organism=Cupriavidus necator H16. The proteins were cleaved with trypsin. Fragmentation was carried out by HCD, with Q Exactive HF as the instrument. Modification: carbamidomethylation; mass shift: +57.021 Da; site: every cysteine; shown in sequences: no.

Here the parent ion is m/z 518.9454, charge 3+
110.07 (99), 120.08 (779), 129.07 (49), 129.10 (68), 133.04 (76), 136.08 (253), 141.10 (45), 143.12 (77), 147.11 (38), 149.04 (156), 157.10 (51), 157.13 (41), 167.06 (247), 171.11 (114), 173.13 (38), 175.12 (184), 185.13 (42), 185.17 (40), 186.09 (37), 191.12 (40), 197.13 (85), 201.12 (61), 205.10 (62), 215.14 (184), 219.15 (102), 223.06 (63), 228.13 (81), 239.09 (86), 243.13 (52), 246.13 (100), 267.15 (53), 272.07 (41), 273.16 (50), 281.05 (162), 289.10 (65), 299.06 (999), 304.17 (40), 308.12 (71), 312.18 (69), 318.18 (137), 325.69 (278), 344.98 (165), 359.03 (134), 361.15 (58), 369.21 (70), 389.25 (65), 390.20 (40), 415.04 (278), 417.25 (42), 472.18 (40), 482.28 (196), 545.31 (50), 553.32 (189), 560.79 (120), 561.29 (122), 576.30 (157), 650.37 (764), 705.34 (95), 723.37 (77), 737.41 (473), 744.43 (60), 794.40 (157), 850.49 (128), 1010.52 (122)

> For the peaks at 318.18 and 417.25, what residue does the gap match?
The peaks are 99.07 apart, matching valine (V) with residue mass 99.07.

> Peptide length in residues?
Residues: 14.

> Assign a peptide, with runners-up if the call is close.
LGFVQCISPAGLHR 99%

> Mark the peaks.
imm. F = 120.08, y6 = 650.37, y7 = 737.41, y6^2+ = 325.69, y4 = 482.28, y5 = 553.32, y1 = 175.12, b3 = 318.18, y8 = 850.49, y10-18^2+ isotope = 561.29, y9 = 1010.52, y10-18^2+ = 560.79, b2 = 171.11, imm. H = 110.07, b6 = 705.34, internal VQ = 228.13, a2 = 143.12, imm. C(cam) = 133.04, y7^2+ = 369.21, y2 = 312.18, internal QC = 289.10, a4 = 389.25, internal GF = 205.10, internal IS = 201.12, internal CIS = 361.15, b5 = 545.31, internal AG = 129.07, b4 = 417.25, internal GFV = 304.17, internal IS-28 = 173.13

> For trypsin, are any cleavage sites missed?
No, none.

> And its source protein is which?
3-hydroxybutyrate-oligomer hydrolase (phaZc, Q4W8C9), residues 7 to 20.